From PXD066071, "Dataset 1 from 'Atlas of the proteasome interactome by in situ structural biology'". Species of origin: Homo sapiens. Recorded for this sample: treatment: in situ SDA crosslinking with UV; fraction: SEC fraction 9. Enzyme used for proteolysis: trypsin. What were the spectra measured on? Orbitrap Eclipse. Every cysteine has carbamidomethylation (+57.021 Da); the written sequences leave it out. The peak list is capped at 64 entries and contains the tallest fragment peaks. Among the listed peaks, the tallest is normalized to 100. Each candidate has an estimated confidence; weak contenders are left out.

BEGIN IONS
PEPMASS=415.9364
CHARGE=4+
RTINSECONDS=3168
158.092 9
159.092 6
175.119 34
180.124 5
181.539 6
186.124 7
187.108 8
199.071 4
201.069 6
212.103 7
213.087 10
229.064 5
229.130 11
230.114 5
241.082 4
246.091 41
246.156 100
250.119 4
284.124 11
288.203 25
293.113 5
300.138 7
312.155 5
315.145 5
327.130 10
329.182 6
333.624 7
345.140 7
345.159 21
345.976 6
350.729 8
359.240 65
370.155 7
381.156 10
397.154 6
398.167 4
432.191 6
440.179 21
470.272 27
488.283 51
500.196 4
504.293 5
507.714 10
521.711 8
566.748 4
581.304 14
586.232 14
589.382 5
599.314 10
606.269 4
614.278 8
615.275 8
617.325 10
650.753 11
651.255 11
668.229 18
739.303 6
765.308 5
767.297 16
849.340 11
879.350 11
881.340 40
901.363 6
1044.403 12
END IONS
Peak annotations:
y1-NH3+: 158.09
y1+: 175.12
y3++: 180.12
VS internal: 187.11
b2-NH3+: 229.06
y2-NH3+: 229.13
b2+: 246.09
y2+: 246.16
YE internal: 293.11
b3+: 345.16
y3+: 359.24
b4+: 432.19
y4-H2O+: 470.27
y4+: 488.28
y9++: 566.75
y5-H2O+: 599.31
y10-H2O++: 606.27
y10++: 615.28
y5+: 617.33
b6+: 668.23
a7+: 739.30
b7+: 767.30
b8+: 881.34
b9+: 1044.40
Likeliest peptide: MNVSPDVNYEELAR, carrying an aluminium ion in place of three protons (+23.958 Da) at an undetermined site (prob. 90%)
Species: Homo sapiens